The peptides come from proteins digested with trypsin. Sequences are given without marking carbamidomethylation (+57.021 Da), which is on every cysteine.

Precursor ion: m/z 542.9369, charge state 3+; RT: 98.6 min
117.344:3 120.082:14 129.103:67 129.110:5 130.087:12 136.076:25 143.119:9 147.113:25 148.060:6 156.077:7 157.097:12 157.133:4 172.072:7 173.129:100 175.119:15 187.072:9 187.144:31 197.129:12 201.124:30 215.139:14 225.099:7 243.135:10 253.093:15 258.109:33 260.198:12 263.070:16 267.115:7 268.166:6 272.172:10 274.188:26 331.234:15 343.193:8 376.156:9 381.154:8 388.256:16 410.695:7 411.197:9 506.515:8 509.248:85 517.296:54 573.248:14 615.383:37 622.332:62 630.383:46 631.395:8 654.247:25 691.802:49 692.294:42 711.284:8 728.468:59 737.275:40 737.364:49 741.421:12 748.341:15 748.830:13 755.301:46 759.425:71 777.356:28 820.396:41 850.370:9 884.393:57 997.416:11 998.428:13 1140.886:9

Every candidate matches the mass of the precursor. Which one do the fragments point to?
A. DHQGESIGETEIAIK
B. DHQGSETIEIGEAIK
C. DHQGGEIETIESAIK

B, i.e. DHQGSETIEIGEAIK. Count the b and y ions that match: 6 for A, 11 for B and 5 for C.

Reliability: 99%
Peak labels: 129.103 y1-H2O; 130.087 y1-NH3; 147.113 y1; 225.099 a2; 253.093 b2; 258.109 GEA internal; 260.198 y2; 331.234 y3; 381.154 b3; 517.296 y5; 630.383 y6; 654.247 b6; 741.421 y7-H2O; 755.301 b7; 759.425 y7; 850.370 b8-H2O; 997.416 b9; 998.428 b9 isotope